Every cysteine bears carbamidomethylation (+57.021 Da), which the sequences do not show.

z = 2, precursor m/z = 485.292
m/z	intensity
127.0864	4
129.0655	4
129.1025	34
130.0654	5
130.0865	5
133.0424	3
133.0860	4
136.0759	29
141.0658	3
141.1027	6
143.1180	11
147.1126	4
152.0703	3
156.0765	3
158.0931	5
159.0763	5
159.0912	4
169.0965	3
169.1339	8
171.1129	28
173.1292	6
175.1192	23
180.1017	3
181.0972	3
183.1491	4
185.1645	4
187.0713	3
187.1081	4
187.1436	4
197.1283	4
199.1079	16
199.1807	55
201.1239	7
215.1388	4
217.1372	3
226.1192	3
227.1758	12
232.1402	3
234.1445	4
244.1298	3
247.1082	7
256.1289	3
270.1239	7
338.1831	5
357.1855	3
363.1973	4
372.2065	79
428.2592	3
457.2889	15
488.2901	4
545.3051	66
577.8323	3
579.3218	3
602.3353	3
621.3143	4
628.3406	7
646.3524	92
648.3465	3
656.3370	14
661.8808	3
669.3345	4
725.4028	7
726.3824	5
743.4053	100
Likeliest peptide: LLPTGIRAE
Confidence in the match: high, 99%
Could also be: n/a
PTMs: none | Elemental formula: C43H76N12O13 | Theoretical neutral mass: 968.5655 Da | Intensity explained: 63% | Species: Homo sapiens | Order not fixed by the main ion series: G5-E9
Fragment ions: 743.41 is y7; 646.35 is y6; 372.21 is y7^2; 545.31 is y5; 199.18 is a2; 171.11 is int(GI); 199.11 is int(PT); 227.18 is b2; 143.12 is int(GI-28); 628.34 is y6-18; 726.38 is y7-17; 159.08 is int(TG); 363.20 is y7-18^2; 428.26 is int(TGIR); 141.07 is int(TG-18); 256.13 is int(PTG); 181.10 is int(PT-18); 357.19 is y3-18

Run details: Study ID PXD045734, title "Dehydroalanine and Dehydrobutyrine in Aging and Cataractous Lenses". The sample under study is from Homo sapiens. Conditions of this sample: material: lens fiber cells; extract: urea-insoluble fraction; lens region: outer nucleus. Proteolytic enzyme: trypsin. Recorded with HCD fragmentation (instrument: Q Exactive).